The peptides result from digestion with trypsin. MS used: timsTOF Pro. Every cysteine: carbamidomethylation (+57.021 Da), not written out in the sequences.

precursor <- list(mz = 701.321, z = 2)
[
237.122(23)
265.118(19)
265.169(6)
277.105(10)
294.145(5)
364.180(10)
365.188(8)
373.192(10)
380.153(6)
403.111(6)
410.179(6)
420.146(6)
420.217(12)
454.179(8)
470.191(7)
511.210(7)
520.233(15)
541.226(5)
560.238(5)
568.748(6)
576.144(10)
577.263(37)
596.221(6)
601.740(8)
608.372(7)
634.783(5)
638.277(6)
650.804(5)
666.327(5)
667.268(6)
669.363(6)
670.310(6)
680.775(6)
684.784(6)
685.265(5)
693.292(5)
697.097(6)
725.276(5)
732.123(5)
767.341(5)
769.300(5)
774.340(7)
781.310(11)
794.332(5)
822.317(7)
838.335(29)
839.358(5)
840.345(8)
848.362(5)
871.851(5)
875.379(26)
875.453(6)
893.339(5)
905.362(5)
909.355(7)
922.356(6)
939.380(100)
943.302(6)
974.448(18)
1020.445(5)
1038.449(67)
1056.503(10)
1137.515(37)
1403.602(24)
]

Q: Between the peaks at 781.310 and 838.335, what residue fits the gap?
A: Here the gap is 57.025, a match for glycine (G) with its residue mass of 57.021.

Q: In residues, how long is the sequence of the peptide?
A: 13 residues.

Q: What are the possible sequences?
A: TYVVTGNM(+15.99)GSNDK (99%)

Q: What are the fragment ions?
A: 520.233 is y5 | 667.268 is y6 | 781.310 is y7 | 838.335 is y8 | 939.380 is y9 | 470.191 is y9^2+ | 1038.449 is y10 | 1137.515 is y11 | 265.118 is b2 | 364.180 is b3 | 875.379 is y9-CH4SO | 922.356 is y9-NH3 | 974.448 is y10-CH4SO | 1020.445 is y10-H2O | 511.210 is y10-NH3^2+ | 237.122 is a2

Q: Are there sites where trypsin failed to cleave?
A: Missed cleavages: none.

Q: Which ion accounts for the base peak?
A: The peak at m/z 939.380 comes from y9, that is, the last 9 residues (TGNMGSNDK), charge 1+.